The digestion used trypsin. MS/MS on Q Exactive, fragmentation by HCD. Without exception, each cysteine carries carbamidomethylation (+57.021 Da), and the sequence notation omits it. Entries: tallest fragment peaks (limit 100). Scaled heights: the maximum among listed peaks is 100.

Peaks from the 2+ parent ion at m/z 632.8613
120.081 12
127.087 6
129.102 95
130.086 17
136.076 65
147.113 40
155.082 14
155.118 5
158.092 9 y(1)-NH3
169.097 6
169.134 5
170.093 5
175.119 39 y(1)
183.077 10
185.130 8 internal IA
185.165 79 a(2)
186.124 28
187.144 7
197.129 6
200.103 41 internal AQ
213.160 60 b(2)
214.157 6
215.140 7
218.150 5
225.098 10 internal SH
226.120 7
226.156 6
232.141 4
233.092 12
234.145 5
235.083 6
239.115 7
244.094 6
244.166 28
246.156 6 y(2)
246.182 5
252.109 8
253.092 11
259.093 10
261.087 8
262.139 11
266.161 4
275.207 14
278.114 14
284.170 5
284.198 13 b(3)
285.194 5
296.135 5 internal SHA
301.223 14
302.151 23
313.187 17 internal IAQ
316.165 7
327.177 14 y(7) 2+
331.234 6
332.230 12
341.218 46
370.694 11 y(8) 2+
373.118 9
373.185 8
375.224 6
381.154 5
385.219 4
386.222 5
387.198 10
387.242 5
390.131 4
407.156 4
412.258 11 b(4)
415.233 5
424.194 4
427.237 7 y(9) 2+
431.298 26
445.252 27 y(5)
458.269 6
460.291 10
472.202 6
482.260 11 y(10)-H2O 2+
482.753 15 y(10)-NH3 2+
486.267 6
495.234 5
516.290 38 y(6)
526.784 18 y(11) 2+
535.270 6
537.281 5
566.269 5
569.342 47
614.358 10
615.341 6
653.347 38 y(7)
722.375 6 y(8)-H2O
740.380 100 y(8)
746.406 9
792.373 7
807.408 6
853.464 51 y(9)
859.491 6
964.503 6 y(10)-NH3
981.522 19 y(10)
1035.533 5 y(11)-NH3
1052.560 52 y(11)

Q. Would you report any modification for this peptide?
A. Modifications to report: none.

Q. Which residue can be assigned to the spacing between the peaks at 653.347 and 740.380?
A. Gap 87.033: serine (S), residue mass 87.032.

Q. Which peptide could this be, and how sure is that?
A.
  VIAQISHAGAAAR	near certain

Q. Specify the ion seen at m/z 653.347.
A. The identity of the m/z 653.347 peak is y(7): the last 7 residues (HAGAAAR), charge 1+.

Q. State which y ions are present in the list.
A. y1, y2, y5, y6, y7, y8, y9, y10 and y11.